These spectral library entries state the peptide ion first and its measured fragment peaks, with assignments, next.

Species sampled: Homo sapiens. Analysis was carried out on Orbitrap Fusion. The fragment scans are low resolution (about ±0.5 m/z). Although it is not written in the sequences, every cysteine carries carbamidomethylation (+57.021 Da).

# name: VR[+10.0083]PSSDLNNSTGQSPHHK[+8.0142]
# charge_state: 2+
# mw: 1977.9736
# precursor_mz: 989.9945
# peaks
235.02, 12;
249.08, 37 <b(2)-NH3>;
266.00, 24 <b(2)>;
274.15, 23 <y(2)-H2O>;
292.16, 70 <y(2)>;
293.13, 12;
429.33, 14 <y(3)>;
526.30, 33 <y(4)>;
527.23, 10 <y(4) 13C>;
613.48, 12 <y(5)>;
652.39, 42 <b(6)>;
653.32, 15 <b(6) 13C>;
765.22, 11 <b(7) or y(14)++>;
799.54, 14;
822.30, 16;
830.60, 16;
835.77, 14;
844.60, 56 <b(16)++>;
845.33, 13;
857.81, 12;
868.42, 13;
880.34, 12;
890.37, 16;
890.98, 16;
895.49, 14;
899.06, 100;
899.92, 28;
904.66, 12;
913.29, 54 <b(17)++>;
921.94, 33;
922.70, 83;
949.93, 13;
959.88, 14;
966.66, 13;
972.72, 15;
981.20, 100 <p-H2O++>;
982.08, 97;
992.63, 13;
993.48, 11;
1080.20, 18;
1084.57, 11;
1096.55, 14;
1116.75, 10;
1181.68, 15 <b(11)>;
1182.63, 9 <b(11) 13C>;
1204.05, 14;
1327.57, 23 <y(12)>;
1328.66, 21 <y(12) 13C>;
1366.56, 29 <b(13)>;
1367.59, 15 <b(13) 13C>;
1425.81, 12;
1426.59, 18;
1435.61, 11 <b(14)-H2O>;
1436.76, 12 <b(14)-NH3>;
1453.69, 30 <b(14)>;
1454.63, 33 <b(14) 13C>;
1588.22, 10;
1659.74, 10 <a(16)>;
1660.81, 13;
1662.01, 11;
1687.76, 39 <b(16)>;
1688.70, 36 <b(16) 13C>;
1714.66, 29;
1715.64, 15
END
Probability: 0.99